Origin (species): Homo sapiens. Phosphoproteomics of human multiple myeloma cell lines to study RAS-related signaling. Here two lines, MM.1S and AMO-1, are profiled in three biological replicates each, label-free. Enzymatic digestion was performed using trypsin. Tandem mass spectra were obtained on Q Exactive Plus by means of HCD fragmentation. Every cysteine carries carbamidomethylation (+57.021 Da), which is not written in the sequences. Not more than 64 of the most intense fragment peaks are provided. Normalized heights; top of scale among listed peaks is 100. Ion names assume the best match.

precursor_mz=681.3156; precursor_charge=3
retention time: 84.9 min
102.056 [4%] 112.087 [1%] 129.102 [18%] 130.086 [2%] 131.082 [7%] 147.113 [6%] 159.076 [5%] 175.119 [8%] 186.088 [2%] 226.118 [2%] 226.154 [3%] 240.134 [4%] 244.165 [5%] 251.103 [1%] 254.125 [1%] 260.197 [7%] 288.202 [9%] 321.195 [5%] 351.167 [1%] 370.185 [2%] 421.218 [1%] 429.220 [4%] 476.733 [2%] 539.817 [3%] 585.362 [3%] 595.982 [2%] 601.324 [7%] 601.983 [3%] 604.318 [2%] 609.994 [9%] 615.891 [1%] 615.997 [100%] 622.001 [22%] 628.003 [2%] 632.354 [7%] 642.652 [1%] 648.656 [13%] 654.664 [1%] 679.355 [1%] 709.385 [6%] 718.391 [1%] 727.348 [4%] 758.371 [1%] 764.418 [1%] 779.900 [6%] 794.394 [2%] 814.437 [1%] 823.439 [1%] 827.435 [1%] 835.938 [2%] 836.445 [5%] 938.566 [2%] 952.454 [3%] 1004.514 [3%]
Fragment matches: 175.12 (y(1)), 288.20 (y(2)), 370.19 (y(6)(2+)), 159.08 (b(2)), 429.22 (b(5)), 727.35 (b(9)), 952.45 (b(11)), 476.73 (b(11)(2+)), 321.20 (y(6)-H3PO4(2+)), 758.37 (y(15)-H3PO4(2+)), 131.08 (a(2)), 648.66 (p-H3PO4(3+)), 112.09 (immonium R-NH3)
Candidate: SAGGRPGSGPQLGT[Phospho]GRGT[Phospho]LR
Probability: 90%
Competing matches: n/a
Mods: phosphorylation on T14 and phosphorylation on T18; Elemental formula: C76H134N30O32P2; Error: -0.3 ppm; Intensity explained: 20%; Bonds covered: 7 of 19; Protein match: PDZ domain-containing protein GIPC1 (GIPC1, O14908); Observed mass: 2040.925 Da; Residues whose order the peaks leave open: S1-A2, G3-R5, P6-G9, P10-Q11, L12-T14, G15-T18